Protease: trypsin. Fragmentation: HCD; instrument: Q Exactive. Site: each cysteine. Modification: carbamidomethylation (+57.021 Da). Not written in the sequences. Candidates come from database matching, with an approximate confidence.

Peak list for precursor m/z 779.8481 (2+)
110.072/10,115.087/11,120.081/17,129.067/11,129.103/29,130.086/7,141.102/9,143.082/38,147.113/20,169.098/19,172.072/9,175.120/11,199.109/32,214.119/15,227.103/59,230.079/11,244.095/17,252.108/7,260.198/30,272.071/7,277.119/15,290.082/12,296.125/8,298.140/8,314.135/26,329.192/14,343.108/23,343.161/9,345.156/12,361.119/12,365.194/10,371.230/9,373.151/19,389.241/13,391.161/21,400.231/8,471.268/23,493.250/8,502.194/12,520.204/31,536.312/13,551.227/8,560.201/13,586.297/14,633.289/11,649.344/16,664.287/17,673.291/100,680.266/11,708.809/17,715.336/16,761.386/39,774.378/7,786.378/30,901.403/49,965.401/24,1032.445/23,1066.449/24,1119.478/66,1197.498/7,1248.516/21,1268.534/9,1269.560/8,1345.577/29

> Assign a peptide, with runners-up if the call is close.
{"AAAPESMDAEDAAGPR": "99%"}

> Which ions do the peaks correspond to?
a2 115.087 | int AG 129.067 | int AP-CO 141.102 | b2 143.082 | int AP 169.098 | y1 175.120 | int PE-CO 199.109 | b3 214.119 | int PE 227.103 | int PES-H2O 296.125 | int APE 298.140 | int PES 314.135 | y3 329.192 | y4 400.231 | y5 471.268 | int PESMD 560.201 | y6 586.297 | y13-H2O 2+ 664.287 | y13 2+ 673.291 | y14 2+ 708.809 | y7 715.336 | y8 786.378 | y9 901.403 | y10 1032.445 | y11 1119.478 | y12 1248.516 | y13 1345.577